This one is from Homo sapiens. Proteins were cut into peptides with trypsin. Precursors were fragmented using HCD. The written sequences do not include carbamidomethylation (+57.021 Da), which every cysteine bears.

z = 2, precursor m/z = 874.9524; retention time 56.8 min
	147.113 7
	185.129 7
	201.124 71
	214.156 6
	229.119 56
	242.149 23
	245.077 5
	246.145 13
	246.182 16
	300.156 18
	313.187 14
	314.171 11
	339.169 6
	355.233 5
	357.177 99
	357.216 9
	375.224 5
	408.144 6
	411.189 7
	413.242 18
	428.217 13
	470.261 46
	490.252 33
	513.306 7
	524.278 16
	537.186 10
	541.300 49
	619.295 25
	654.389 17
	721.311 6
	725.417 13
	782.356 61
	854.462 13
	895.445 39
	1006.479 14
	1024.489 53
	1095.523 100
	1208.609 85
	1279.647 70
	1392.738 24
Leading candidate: DLQLALAELYEDEVK (confident, 99%)
Theoretical neutral mass: 1747.8880 Da; Error: +1.3 ppm; Matched intensity: 93%; Protein match: UBX domain-containing protein 2B (UBXN2B, Q14CS0)
Interpreted peaks:
- 147.11: y1
- 185.13: int(LA)
- 201.12: a2
- 214.16: int(LQ-CO)
- 229.12: b2
- 242.15: int(LQ)
- 245.08: int(ED)
- 246.18: y2
- 313.19: int(QLA)
- 314.17: int(LAE)
- 339.17: b3-H2O
- 355.23: int(LQL)
- 357.18: b3
- 357.22: y3-H2O
- 375.22: y3
- 408.14: int(YED)
- 470.26: b4
- 490.25: y4
- 513.31: a5
- 524.28: b5-NH3
- 537.19: int(YEDE)
- 541.30: b5
- 619.30: y5
- 654.39: b6
- 725.42: b7
- 782.36: y6
- 854.46: b8
- 895.45: y7
- 1006.48: y8-H2O
- 1024.49: y8
- 1095.52: y9
- 1208.61: y10
- 1279.65: y11
- 1392.74: y12